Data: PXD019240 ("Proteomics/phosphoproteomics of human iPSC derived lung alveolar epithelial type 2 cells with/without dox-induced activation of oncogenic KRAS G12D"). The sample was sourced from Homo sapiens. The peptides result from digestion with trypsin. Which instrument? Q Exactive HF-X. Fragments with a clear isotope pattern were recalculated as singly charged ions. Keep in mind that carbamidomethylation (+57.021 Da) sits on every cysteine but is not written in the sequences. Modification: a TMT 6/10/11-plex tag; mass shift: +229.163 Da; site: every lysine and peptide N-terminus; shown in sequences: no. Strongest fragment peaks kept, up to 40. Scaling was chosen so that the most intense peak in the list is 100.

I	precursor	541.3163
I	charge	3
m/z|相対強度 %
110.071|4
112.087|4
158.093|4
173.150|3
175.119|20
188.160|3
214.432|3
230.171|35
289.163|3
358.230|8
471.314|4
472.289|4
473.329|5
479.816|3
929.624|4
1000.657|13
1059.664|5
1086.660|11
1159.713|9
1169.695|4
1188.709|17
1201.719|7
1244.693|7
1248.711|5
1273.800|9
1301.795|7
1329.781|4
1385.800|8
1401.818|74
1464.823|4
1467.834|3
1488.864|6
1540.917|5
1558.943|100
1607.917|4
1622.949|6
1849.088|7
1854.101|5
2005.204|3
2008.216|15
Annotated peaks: 230.171 (cleaved tag); 175.119 (y1); 1086.660 (b5); 358.230 (b1); 158.093 (y1-NH3); 472.289 (y4-CH4SO); 471.314 (b2); 1169.695 (b6-H2O); 112.087 (imm R-NH3)
Suggested sequence: QLEKETLM[+15.9949]R (0.90)
Molecular formula: C64[13C]8H126N16[15N]2O21S; Theoretical neutral mass: 1620.9275 Da; Precursor mass error: -0.2 ppm; Intensity explained: 21%; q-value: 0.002; Protein match: Lamin-B2 (LMNB2, Q03252); Protein's organism: Homo sapiens